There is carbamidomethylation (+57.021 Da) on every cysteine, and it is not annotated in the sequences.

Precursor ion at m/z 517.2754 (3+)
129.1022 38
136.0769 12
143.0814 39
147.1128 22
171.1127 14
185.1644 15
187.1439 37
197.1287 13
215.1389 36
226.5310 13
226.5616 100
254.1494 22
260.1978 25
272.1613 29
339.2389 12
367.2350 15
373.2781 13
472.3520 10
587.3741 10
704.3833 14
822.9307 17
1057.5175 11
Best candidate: AAAEEKDTFDVLLK
Chance of being right: 90%
Mods: none; Calculated mass: 1548.8035 Da; Error: +0.5 ppm; Intensity explained: 40%; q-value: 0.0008; Cleavage: one end was not made by the enzyme
Peak identities: y1-H2O 129.1022, b2 143.0814, y1 147.1128, y3^2 187.1439, y2 260.1978, y3 373.2781, y4 472.3520, y5 587.3741, y12^2 704.3833

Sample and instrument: Enzyme used for proteolysis: trypsin. MS used: Orbitrap Exploris 480.